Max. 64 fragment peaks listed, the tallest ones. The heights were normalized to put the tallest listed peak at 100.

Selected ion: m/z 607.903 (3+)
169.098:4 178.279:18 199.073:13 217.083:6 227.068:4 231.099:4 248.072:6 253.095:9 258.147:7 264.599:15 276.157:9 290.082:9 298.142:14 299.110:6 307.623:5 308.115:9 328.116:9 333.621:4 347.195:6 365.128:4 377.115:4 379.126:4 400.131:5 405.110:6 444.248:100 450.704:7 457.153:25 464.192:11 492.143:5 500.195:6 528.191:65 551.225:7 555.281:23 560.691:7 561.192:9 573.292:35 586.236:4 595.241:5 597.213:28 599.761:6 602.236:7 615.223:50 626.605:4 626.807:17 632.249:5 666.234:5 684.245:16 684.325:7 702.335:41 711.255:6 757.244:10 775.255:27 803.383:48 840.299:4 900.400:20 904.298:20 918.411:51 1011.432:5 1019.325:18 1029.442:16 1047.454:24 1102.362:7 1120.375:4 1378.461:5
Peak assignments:
276.157,y2
347.195,y3
444.248,y4
573.292,y5
702.335,y6
803.383,y7
918.411,y8
1047.454,y9
253.095,b2
400.131,b3
457.153,b4
528.191,b5
264.599,b5++
615.223,b6
308.115,b6++
775.255,b7
904.298,b8
1019.325,b9
1120.375,b10
560.691,b10++
1378.461,b12
258.147,y2-H2O
555.281,y5-H2O
684.325,y6-H2O
900.400,y8-H2O
450.704,y8-H2O++
1029.442,y9-H2O
595.241,y10-H2O++
464.192,b5-CH4SO
551.225,b6-CH4SO
597.213,b6-H2O
299.110,b6-H2O++
711.255,b7-CH4SO
757.244,b7-H2O
379.126,b7-H2O++
840.299,b8-CH4SO
1102.362,b10-H2O
500.195,a5
169.098,int PA
199.073,int DT-H2O
217.083,int DT
231.099,int TE
248.072,int SC[Carbamidomethyl]
290.082,int C[Carbamidomethyl]E
298.142,int EPA
377.115,int SC[Carbamidomethyl]E
405.110,int C[Carbamidomethyl]ED
492.143,int SC[Carbamidomethyl]ED
561.192,b10++ M+1
Interpretation: HDM[Oxidation]GASC[Carbamidomethyl]EDTEEPAEK
Conf.: 0.99
Modifications: oxidation on M3 and carbamidomethylation on C7; Share of listed intensity explained: 88%; Bond coverage: 13 of 15; Residues whose order the peaks leave open: H1-D2, E15-K16

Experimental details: Protease for the digest: trypsin. The mass spectrometer used for acquisition was Orbitrap Fusion Lumos.